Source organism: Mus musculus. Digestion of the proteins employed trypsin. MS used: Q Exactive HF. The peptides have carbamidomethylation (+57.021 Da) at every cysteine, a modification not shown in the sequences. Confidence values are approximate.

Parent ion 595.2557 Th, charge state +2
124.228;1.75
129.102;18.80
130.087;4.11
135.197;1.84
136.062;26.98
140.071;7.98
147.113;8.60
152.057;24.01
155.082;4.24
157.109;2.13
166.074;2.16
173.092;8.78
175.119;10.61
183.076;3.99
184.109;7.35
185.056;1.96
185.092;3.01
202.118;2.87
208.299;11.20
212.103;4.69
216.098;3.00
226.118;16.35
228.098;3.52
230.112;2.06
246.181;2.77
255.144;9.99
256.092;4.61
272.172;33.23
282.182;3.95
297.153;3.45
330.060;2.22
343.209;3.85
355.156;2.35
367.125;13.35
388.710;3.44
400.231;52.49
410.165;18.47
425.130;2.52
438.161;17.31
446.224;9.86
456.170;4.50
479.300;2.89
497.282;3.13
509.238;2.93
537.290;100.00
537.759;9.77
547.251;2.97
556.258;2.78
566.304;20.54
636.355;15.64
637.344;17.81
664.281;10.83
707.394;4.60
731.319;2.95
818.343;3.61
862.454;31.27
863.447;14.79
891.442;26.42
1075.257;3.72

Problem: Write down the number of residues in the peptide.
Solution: 11 residues.

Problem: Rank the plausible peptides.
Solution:
1) EADS[Phospho]AVHGAPR	0.99

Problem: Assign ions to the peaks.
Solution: 157.11 is y1-H2O; 173.09 is a2; 175.12 is y1; 183.08 is b2-H2O; 226.12 is internal GAP; 255.14 is y2-NH3; 272.17 is y2; 343.21 is y3; 388.71 is y8-H3PO4^2; 400.23 is y4; 446.22 is y9-H3PO4^2; 456.17 is b5-H3PO4; 537.29 is y5; 636.36 is y6; 707.39 is y7; 891.44 is y9-H3PO4

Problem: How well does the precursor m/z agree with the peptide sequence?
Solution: The computed m/z is 595.2535; the error is therefore +3.7 ppm.

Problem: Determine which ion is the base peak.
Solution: The peak at m/z 537.290 is assigned to y5, which represents the last 5 residues (HGAPR), charge 1+.

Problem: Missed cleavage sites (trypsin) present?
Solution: Zero.